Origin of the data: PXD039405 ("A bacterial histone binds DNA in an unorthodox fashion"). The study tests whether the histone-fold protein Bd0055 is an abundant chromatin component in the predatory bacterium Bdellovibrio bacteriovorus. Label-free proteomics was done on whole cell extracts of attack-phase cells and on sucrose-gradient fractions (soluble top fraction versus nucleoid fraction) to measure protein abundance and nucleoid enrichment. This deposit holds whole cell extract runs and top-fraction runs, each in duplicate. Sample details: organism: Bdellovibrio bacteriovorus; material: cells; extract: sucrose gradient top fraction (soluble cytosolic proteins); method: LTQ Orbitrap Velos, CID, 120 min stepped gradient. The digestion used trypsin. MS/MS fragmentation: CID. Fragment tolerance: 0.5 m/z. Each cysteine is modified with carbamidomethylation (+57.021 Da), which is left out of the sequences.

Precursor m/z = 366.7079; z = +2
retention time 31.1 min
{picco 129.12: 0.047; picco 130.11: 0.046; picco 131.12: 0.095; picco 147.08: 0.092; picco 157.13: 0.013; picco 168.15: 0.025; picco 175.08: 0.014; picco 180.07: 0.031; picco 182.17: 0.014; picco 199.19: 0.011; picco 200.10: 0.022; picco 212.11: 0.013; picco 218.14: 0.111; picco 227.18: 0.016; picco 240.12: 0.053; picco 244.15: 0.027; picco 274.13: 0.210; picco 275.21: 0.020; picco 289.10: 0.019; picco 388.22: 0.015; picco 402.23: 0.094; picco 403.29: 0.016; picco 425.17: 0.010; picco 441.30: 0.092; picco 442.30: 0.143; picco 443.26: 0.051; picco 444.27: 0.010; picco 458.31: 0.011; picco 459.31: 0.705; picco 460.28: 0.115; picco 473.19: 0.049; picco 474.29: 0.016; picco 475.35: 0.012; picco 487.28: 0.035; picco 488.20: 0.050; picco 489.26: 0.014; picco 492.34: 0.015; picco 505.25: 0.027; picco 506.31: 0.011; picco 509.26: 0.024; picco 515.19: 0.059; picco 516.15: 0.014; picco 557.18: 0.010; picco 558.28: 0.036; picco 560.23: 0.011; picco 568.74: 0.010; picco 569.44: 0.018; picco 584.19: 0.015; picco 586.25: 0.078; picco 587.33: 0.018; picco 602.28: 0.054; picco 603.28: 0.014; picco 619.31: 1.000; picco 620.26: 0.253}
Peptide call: QMAAAIK
Assignment confidence: 45%
Close rivals: AGDAKAAK selected as M+1, probability 25%
Peaks accounted for (top candidate): 129.12: y1-18 | 147.08: y1 | 402.23: y4 | 403.29: y4 13C | 558.28: a6 | 586.25: b6